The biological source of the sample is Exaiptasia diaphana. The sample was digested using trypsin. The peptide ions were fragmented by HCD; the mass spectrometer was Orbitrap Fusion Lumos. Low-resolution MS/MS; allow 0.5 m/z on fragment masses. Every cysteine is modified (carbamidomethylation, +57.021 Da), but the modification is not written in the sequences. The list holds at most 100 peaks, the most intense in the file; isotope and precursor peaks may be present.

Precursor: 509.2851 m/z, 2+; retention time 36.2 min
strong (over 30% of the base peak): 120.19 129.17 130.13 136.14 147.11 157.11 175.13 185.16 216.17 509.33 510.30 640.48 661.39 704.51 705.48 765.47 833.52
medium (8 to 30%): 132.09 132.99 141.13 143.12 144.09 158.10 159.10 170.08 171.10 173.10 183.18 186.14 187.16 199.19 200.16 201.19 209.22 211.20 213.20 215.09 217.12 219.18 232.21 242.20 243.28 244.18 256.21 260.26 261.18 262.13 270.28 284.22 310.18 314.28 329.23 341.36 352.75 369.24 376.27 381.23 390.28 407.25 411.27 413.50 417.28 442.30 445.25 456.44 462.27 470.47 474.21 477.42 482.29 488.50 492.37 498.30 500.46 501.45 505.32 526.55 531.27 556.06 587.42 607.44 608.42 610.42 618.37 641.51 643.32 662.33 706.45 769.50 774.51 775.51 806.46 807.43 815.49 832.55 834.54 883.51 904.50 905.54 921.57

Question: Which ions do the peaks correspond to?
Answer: 147.11 = y1, 260.26 = y2, 407.25 = y3, 607.44 = y5, 704.51 = y6, 833.52 = y7, 904.50 = y8, 185.16 = b2, 314.28 = b3, 411.27 = b4, 498.30 = b5, 129.17 = y1-H2O, 242.20 = y2-H2O, 390.28 = y3-NH3, 815.49 = y7-H2O, 157.11 = a2, 500.46 = parent-H2O++, 705.48 = y6 13C, 834.54 = y7 13C, 905.54 = y8 13C

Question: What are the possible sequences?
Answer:
1) LAEPSLM(+15.99)LK: 99%

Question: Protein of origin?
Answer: Beta-catenin (A0A913WY16), residues 115 to 123.

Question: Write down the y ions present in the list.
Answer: y1, y2, y3, y5, y6, y7 and y8.

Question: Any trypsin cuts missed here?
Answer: None were missed.